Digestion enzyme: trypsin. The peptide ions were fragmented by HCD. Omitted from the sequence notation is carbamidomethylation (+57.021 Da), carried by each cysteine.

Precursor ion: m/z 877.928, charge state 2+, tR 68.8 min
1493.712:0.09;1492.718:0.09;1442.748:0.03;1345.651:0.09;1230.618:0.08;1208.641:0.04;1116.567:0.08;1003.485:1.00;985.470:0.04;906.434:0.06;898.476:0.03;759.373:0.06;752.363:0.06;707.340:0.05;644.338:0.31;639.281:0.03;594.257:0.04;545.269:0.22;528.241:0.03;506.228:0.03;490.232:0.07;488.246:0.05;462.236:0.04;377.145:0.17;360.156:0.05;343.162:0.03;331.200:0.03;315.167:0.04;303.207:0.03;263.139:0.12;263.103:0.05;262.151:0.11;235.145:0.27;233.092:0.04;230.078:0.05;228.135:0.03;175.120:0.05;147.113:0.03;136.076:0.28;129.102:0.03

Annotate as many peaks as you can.
1003.485 y9, 644.338 y6, 136.076 immonium Y, 235.145 a2, 545.269 y5, 377.145 internal FDN, 263.139 b2, 262.151 y2, 1493.712 b13, 1345.651 y12, 1492.718 y13, 1230.618 y11, 1116.567 y10, 490.232 internal FDNL, 906.434 y8, 752.363 b6, 759.373 y7, 488.246 y4, 175.120 y1, 263.103 internal FD, 360.156 internal PFD, 230.078 internal DN, 985.470 y9-18, 228.135 internal NL, 639.281 b5, 343.162 internal DNL, 528.241 y5-17

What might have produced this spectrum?
YVFDNLPFDVGPESR
Estimated confidence: 99%

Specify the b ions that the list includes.
b2, b5, b6 and b13.

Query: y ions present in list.
y1, y2, y4, y5, y6, y7, y8, y9, y10, y11, y12 and y13.

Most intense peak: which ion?
Assignment for m/z 1003.485: y9, i.e. the last 9 residues (PFDVGPESR), charge 1+.